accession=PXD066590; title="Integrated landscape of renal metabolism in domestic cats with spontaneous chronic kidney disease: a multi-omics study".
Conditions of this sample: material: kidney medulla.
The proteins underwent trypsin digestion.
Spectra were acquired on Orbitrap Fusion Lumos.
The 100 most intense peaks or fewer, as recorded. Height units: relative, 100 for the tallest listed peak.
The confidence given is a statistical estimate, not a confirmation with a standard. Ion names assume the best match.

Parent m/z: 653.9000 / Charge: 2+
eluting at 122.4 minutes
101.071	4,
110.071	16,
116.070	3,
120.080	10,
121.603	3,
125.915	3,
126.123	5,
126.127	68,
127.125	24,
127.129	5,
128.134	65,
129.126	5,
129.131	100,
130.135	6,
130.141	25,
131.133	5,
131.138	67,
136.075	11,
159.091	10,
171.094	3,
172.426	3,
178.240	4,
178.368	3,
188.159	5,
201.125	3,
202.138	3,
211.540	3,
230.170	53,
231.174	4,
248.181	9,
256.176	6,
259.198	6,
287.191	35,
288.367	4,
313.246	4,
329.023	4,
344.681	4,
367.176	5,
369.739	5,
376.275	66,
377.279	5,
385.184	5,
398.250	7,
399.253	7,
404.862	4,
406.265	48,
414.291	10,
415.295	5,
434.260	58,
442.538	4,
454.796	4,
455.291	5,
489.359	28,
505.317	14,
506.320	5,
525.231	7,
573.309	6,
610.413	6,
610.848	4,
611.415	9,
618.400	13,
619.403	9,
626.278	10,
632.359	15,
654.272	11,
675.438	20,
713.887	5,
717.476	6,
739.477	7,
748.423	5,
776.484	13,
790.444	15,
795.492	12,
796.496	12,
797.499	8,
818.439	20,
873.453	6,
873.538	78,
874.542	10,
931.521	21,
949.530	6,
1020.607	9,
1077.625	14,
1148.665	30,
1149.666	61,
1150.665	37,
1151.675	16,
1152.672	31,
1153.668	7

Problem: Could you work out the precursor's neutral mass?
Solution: Computed: 1305.785 Da. Method: (m/z − 1.00728) × 2.

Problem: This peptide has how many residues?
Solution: It contains 7 residues.

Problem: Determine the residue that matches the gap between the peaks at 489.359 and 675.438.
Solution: They sit 186.079 apart, and that matches tryptophan (W) (residue mass 186.079).

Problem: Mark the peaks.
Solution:
376.275  y1 +K[+229.1629]
489.359  y2 +L
675.438  y3 +W
776.484  y4 +T
873.538  y5 +P
1020.607  y6 +F
287.191  b1 +[+229.1629]-G
434.260  b2 +F
632.359  b4 +PT
818.439  b5 +W
931.521  b6 +L
259.198  a1
406.265  a2
790.444  a5
367.176  internal PTW-18
385.184  internal PTW
120.080  immonium F
159.091  immonium W
230.170  cleaved tag
126.123  tag reporter
126.127  tag reporter
127.125  tag reporter
127.129  tag reporter
128.134  tag reporter
129.126  tag reporter
129.131  tag reporter
130.135  tag reporter
130.141  tag reporter
131.133  tag reporter
131.138  tag reporter
231.174  cleaved tag+i
377.279  y1+i
874.542  y5+i

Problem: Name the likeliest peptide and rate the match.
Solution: [+229.1629]-GFPTWLK[+229.1629] [almost certain, 99%]

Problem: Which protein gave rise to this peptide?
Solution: FERM domain-containing protein (EZR, A0ABI7YAY9), residues 54 to 60.

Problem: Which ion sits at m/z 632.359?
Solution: Ion b4 is the peak at m/z 632.359: the first 4 residues (GFPT), charge 1+.

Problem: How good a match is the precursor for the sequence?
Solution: Against the calculated m/z of 653.8998, the error is +0.3 ppm.

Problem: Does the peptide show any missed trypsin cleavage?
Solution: None.